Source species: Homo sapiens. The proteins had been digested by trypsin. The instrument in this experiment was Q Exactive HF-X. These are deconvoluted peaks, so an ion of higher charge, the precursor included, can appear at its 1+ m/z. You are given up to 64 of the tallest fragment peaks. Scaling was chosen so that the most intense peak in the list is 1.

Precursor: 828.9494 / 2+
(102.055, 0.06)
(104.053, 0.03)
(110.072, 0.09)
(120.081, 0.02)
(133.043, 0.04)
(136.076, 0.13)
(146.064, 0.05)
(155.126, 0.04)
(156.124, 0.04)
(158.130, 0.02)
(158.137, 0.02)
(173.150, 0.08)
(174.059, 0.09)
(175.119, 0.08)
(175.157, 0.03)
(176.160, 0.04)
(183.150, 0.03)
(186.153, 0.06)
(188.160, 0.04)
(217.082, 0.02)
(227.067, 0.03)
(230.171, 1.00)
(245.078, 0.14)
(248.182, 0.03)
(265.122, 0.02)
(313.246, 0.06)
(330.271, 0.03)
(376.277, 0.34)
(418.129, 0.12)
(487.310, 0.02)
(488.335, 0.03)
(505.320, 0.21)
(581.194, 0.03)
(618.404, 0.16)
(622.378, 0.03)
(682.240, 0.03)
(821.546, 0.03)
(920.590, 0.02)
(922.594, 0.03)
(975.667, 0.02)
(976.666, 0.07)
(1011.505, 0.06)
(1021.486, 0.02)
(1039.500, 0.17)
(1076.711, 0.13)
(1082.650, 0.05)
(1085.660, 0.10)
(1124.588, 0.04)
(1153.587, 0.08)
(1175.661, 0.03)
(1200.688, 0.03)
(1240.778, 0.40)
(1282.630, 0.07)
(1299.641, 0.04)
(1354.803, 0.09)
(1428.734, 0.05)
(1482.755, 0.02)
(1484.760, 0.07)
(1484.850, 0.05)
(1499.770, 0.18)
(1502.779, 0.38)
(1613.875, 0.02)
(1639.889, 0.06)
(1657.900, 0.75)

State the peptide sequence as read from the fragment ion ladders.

Precursor (2+) at m/z 828.9494: neutral mass 1655.884 Da.

y ladder as read from the C-terminus, with water plus a proton (19.018) as the base:
y1 376.277: +357.259 = K(+229.16)
y2 505.320: +129.043 = E
y3 618.404: +113.084 = L/I
y4 975.667: +357.263 = K(+229.16)
y5 1076.711: +101.044 = T
y7 1354.803: +278.092 = a gap (could be D + Y, or F + M, or M + M(+15.99), in either order)
Taking the last y ion from MH+ leaves 302.09 = a gap (residues unknown)

b-ion series, N-terminus onward, starting at 1.007 (a proton):
b1 174.059: +173.052 = M with the terminal +42.01
b3 418.129: +244.070 = a gap (could be D + E, or M(+15.99) + P, in either order)
b4 581.194: +163.065 = Y
b5 682.240: +101.046 = T
b6 1039.500: +357.260 = K(+229.16)
Going from the last b ion to the whole peptide (MH+ minus water): 599.38 = a gap (residues unknown)

Across the two ladders, b 174.059 to the complement of y 1354.803: 129.04 = E
Across the two ladders, b 418.129 to the complement of y 1354.803: 115.03 = D

The matched peptide reads [+42.0106]-MEDYTK[+229.1629]IEK[+229.1629] and has a calculated mass of 1655.885 Da. These steps cannot tell L from I.

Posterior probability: 99%
Peaks accounted for:
* 102.055 = imm E
* 104.053 = imm M
* 136.076 = imm Y
* 146.064 = a1
* 174.059 = b1
* 230.171 = tag ion
* 376.277 = y1
* 418.129 = b3
* 487.310 = y2-H2O
* 488.335 = y4++
* 505.320 = y2
* 581.194 = b4
* 618.404 = y3
* 622.378 = internal YTK[+229.1629]
* 682.240 = b5
* 975.667 = y4
* 1011.505 = a6
* 1021.486 = b6-H2O
* 1039.500 = b6
* 1076.711 = y5
* 1354.803 = y7